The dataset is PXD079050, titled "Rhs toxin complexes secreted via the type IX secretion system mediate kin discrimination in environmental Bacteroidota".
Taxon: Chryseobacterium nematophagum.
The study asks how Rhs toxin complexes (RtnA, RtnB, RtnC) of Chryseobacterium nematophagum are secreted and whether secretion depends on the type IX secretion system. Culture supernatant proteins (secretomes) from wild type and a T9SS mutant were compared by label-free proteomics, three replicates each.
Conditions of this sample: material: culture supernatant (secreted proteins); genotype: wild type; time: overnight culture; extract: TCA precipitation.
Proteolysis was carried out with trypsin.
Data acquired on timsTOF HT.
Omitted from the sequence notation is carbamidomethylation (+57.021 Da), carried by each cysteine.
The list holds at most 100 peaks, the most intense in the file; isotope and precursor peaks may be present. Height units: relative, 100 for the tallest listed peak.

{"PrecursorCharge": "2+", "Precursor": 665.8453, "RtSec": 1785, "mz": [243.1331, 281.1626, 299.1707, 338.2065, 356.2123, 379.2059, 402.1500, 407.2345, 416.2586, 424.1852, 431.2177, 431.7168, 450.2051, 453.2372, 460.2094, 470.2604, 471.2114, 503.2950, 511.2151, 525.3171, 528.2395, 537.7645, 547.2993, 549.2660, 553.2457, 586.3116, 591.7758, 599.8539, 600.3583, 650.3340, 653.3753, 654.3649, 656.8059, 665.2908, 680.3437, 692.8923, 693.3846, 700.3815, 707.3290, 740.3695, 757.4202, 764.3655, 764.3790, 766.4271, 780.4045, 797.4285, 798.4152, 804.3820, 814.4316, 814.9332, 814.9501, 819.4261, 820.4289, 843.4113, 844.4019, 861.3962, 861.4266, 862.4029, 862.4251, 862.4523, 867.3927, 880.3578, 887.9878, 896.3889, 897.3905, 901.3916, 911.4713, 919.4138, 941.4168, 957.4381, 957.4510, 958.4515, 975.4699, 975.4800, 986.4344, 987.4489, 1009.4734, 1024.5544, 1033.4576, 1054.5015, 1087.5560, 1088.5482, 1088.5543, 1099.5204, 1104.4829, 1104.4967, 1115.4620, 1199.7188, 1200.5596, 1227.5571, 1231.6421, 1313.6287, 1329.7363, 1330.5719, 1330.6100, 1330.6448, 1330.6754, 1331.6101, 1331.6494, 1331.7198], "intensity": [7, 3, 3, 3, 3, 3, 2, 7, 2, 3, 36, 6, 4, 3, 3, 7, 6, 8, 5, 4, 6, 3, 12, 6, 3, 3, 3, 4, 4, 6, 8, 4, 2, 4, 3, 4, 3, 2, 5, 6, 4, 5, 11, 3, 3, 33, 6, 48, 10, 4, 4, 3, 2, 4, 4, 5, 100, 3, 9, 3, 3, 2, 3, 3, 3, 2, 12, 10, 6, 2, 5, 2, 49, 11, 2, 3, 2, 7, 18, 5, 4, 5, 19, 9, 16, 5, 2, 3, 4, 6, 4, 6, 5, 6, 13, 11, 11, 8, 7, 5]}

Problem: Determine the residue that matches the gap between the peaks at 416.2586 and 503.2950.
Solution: gap=87.0364; residue=serine (S); residue mass=87.0320

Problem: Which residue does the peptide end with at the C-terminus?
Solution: Arginine, i.e. R.

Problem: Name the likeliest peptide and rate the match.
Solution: EILNPNM[Oxidation]SQLR
Posterior probability: 99%

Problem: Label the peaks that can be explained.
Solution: b2 at 243.1331, b3-H2O at 338.2065, b3 at 356.2123, y3 at 416.2586, y7(2+) at 431.2177, y7(2+) isotope at 431.7168, b4-NH3 at 453.2372, b4 at 470.2604, y4 at 503.2950, y5 at 650.3340, y6 at 764.3655, y7-CH4SO at 797.4285, y7-H2O at 843.4113, y7-NH3 at 844.4019, y7 at 861.4266, y7 isotope at 862.4251, y8-CH4SO at 911.4713, y8-H2O at 957.4510, y8-H2O isotope at 958.4515, y8 at 975.4699, y9-CH4SO at 1024.5544, y9 at 1088.5543, precursor at 1330.6754
Further peaks fit a co-eluting peptide: NLANDPCPAGFR (2+), giving b3 at 299.1707, b5 at 528.2395, y5 at 547.2993, y6 at 707.3290, y7 at 804.3820, y8 at 919.4138, y9 at 1033.4576, y10 at 1104.4967